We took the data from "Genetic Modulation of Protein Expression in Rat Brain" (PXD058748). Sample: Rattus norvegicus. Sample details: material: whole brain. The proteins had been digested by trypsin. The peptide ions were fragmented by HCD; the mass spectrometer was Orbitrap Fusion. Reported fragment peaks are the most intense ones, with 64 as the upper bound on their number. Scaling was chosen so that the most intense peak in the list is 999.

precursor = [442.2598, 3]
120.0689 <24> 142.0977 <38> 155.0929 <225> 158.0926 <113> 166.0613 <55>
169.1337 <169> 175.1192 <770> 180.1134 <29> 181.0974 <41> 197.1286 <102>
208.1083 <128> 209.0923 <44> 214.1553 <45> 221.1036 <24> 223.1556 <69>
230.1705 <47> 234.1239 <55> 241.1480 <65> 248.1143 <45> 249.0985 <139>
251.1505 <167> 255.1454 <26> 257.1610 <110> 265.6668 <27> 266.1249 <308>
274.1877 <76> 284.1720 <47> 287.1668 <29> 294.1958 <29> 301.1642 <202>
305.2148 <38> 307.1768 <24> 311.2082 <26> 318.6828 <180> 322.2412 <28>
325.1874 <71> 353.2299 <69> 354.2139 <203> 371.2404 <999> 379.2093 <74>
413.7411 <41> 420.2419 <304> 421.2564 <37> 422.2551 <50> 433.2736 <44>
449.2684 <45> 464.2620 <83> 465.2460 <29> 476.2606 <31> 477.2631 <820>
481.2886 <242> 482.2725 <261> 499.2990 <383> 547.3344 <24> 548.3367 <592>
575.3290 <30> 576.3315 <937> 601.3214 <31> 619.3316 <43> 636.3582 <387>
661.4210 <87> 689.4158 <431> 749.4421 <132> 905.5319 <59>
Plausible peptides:
* (tmtpro)-DGVLHQPVR	99%
Intensity explained: 82%; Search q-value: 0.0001; Protein match: Elongator complex protein 2 (Elp2, Q496Z0); Organism: Rattus norvegicus; Precursor neutral mass: 1323.758 Da; Order not fixed by the main ion series: none
Peak annotations:
mz,ion
175.1192,y1
274.1877,y2
371.2404,y3
499.2990,y4
636.3582,y5
318.6828,y5++
749.4421,y6
905.5319,y8
420.2419,b1
477.2631,b2
576.3315,b3
689.4158,b4
413.7411,b5++
158.0926,y1-NH3
257.1610,y2-NH3
353.2299,y3-H2O
354.2139,y3-NH3
481.2886,y4-H2O
482.2725,y4-NH3
619.3316,y5-NH3
449.2684,a2
548.3367,a3
661.4210,a4
169.1337,internal PV-CO
197.1286,internal PV
223.1556,internal LH-CO
251.1505,internal LH
266.1249,internal HQ
325.1874,internal QPV
379.2093,internal LHQ
476.2606,internal LHQP
305.2148,cleaved tag